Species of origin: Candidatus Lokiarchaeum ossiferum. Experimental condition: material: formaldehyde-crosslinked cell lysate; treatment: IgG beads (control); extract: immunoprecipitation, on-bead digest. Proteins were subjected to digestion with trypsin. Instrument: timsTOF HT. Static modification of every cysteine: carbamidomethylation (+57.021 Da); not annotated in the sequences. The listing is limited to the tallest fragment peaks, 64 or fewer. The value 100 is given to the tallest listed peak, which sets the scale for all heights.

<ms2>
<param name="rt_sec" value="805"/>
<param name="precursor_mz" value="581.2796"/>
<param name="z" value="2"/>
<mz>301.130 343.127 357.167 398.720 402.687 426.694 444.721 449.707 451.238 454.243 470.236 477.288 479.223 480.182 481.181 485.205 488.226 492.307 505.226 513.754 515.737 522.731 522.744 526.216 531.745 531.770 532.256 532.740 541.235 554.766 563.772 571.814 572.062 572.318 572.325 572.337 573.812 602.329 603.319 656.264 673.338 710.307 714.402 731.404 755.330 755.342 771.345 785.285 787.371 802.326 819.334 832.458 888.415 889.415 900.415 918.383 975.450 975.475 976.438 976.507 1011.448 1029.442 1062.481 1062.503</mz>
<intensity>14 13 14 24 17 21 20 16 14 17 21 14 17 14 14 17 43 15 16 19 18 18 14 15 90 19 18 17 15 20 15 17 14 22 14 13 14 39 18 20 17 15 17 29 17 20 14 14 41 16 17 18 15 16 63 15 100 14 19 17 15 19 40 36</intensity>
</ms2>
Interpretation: VSSTNEHYPK
Confidence: 99%
Next best: nothing close
Modified residues: none; Monoisotopic mass: 1160.5462 Da; Precursor mass error: -1.3 ppm; Intensity explained: 31%; Cleavages seen: 7 of 9; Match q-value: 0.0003; From protein: Uncharacterized protein (NEF87_002914, A0ABY6HSZ7); Species: Candidatus Lokiarchaeum; Neutral mass: 1160.545 Da; Order taken from the database: E6-H7, P9-K10
Labelled peaks:
975.450	y8
531.745	y9^2
488.226	y8^2
787.371	y6
1062.481	y9
479.223	y8-H2O^2
673.338	y5
755.330	b7
889.415	y7 isotope
888.415	y7
918.383	b8
522.744	y9-H2O^2